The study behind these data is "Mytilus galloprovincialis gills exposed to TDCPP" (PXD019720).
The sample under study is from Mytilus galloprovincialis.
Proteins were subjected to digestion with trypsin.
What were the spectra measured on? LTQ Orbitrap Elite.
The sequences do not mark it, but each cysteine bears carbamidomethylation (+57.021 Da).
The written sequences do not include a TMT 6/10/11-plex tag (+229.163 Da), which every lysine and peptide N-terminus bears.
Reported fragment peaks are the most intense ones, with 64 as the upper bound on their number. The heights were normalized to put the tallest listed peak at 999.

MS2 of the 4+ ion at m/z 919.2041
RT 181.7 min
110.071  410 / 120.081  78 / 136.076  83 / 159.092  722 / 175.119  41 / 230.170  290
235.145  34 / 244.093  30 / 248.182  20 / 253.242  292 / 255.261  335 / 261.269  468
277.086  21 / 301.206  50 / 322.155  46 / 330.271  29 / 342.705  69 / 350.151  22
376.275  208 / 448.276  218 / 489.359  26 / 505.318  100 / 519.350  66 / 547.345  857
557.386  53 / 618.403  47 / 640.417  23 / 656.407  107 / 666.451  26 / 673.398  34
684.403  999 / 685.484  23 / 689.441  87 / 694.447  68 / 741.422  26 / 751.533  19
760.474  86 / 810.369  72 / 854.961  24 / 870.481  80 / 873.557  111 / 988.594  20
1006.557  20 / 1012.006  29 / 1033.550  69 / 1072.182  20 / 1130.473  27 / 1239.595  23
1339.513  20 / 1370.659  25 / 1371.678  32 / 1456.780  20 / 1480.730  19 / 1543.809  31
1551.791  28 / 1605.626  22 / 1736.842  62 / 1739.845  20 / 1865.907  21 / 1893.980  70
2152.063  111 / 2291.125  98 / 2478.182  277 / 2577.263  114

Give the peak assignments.
376.275: y1 +K | 505.318: y2 +E | 618.403: y3 +L | 689.441: y4 +A | 760.474: y5 +A | 873.557: y6 +L | 988.594: y7 +D | 1893.980: y15 | 1012.006: y16++ +E | 2152.063: y17 +E | 301.206: b1 +A | 448.276: b2 +F | 547.345: b3 +V | 684.403: b4 +H | 342.705: b4++ | 870.481: b5 +W | 1033.550: b6 +Y | 1456.780: y11-NH3 | 1543.809: y12-NH3 | 2478.182: y21-CH4SO | 2577.263: y22-CH4SO | 519.350: a3 | 656.407: a4 | 244.093: int GEG | 277.086: int M(ox)E | 322.155: int WY-CO | 350.151: int WY | 110.071: imm(H) | 120.081: imm(F) | 136.076: imm(Y) | 159.092: imm(W) | 230.170: tag ion

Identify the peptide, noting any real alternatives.
AFVHWYVGEGM(ox)EEGEFSEAREDLAALEK
How sure: 99%

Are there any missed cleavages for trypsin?
1, C-terminal to R20.